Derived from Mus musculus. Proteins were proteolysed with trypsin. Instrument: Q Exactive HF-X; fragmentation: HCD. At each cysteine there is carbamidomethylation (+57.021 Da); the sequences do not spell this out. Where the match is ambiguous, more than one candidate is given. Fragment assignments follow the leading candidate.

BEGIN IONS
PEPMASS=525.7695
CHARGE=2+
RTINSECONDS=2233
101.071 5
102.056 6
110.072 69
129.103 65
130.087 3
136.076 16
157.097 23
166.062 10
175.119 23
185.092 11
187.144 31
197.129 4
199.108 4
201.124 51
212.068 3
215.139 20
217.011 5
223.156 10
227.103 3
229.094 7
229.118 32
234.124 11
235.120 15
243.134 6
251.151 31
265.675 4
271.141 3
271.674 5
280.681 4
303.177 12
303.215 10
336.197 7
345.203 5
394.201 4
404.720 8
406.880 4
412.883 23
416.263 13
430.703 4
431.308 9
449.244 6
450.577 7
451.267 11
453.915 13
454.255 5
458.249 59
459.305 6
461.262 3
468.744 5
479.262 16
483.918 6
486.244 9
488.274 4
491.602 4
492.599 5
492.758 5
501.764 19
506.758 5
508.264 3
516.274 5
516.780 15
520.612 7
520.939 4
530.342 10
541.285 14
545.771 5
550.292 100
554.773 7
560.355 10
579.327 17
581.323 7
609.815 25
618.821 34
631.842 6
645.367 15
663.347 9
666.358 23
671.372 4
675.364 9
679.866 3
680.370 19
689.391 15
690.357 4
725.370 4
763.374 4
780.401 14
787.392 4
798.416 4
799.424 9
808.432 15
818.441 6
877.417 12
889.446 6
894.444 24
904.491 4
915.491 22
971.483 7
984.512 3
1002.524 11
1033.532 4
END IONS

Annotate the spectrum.
175.119 = y1 +R | 303.177 = y2 +Q | 416.263 = y3 +I | 579.327 = y4 +Y | 666.358 = y5 +S | 780.401 = y6 +N | 894.444 = y7 +N | 157.097 = b2 +GV | 271.141 = b3 +N | 763.374 = y6-17 | 877.417 = y7-17 | 129.103 = a2 | 101.071 = imm(Q) | 136.076 = imm(Y)

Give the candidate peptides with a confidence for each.
GVNNSYIQR, probability 0.99
Likely co-fragmented peptide: DLLHPSPEEEKRK/3 at m/z 526.61, with 229.118 = b2 | 303.215 = y2 | 431.308 = y3 | 479.262 = b4 | 560.355 = y4 | 663.347 = b6 | 689.391 = y5 | 818.441 = y6 | 889.446 = b8 | 915.491 = y7 | 1002.524 = y8